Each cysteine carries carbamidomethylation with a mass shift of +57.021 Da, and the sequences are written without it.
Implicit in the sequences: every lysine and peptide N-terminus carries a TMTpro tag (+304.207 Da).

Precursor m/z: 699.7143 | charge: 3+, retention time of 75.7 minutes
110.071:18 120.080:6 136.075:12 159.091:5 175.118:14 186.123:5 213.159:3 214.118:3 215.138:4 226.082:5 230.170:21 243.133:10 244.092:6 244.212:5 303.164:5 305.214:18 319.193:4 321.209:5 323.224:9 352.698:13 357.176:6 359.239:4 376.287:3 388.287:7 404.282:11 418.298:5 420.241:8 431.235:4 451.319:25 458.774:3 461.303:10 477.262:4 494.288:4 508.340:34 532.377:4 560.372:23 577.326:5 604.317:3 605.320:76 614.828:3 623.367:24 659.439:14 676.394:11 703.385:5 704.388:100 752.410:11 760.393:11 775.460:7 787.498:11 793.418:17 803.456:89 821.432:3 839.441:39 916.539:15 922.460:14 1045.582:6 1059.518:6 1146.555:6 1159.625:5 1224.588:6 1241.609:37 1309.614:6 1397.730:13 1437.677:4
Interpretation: DGQVVLENVSEDGK
Reliability: 99%
PTMs: only the fixed ones | Molecular formula: C77[13C]14H151N19[15N]4O32 | Theoretical neutral mass: 2096.1247 Da | Error: -1.7 ppm | Share of listed intensity explained: 60% | Backbone bonds with an ion: 13 of 13 | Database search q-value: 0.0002 | Observed mass: 2096.121 Da | Order not shown by the fragments: none
Peak identities: b_4 = 704.388 | b_5 = 803.456 | b_3 = 605.320 | y_5 = 839.441 | y_2 = 508.340 | y_1 = 451.319 | y_3 = 623.367 | intact tag = 305.214 | b_6 = 916.539 | y_4 = 752.410 | a_4 = 676.394 | int(LE) = 243.133 | b_1 = 420.241 | a_5 = 775.460 | int(EN) = 244.092 | b_7 = 1045.582 | int(LEN) = 357.176 | a_3 = 577.326 | int(NV-CO) = 186.123 | int(EN-H2O) = 226.082 | b_8 = 1159.625 | b_2 = 477.262 | int(LE-CO) = 215.138 | y_5-H2O = 821.432 | int(VL) = 213.159 | int(NV) = 214.118

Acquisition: Sample source (organism): Mus musculus. Recorded for this sample: material: chondrocytes; extract: total protein (unenriched); fraction: 03. Proteolytic enzyme: trypsin. MS instrument: Orbitrap Fusion Lumos.